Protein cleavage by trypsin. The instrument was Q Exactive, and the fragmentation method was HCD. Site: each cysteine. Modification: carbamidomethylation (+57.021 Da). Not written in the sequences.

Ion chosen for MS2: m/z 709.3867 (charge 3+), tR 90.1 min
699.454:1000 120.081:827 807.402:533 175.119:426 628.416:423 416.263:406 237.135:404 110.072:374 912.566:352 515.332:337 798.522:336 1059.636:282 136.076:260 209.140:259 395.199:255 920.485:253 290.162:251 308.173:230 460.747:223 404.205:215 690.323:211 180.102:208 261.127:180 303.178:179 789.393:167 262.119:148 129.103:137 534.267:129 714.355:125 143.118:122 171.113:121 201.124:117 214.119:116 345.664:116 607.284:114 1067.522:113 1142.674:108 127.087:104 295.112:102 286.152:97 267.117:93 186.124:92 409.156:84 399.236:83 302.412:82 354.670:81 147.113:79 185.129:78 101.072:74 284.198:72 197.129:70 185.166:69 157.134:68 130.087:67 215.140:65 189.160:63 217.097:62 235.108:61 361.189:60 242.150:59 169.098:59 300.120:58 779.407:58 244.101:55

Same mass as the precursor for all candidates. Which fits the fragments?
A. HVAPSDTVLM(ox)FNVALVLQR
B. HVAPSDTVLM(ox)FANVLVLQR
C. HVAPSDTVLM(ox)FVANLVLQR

Result: A, HVAPSDTVLM(ox)FNVALVLQR. b and y ion matches: 20 for A, 17 for B and 17 for C.

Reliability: 0.99
Annotation:
101.072: imm(Q)
110.072: imm(H)
120.081: imm(F)
143.118: internal VA-28
157.134: internal AL-28
169.098: internal AP
171.113: internal VA
175.119: y1
185.129: internal AL
186.124: internal NV-28
201.124: internal TV
209.140: a2
214.119: internal NV
237.135: b2
242.150: internal LQ
261.127: internal LM(ox)
262.119: internal FN
267.117: internal M(ox)F-28
284.198: internal VAL
286.152: y2-17
290.162: b3-18
295.112: internal M(ox)F
300.120: internal PSD
303.178: y2
308.173: b3
345.664: b7-18^2
354.670: b7^2
361.189: internal FNV
395.199: b8-18^2
399.236: y3-17
404.205: b8^2
409.156: internal M(ox)FN
416.263: y3
460.747: b9^2
515.332: y4
534.267: b10^2
607.284: b6
628.416: y5
690.323: b7-18
699.454: y6
714.355: b13^2
779.407: a8
789.393: b8-18
798.522: y7
807.402: b8
912.566: y8
920.485: b9
1059.636: y9
1067.522: b10
1142.674: y10-64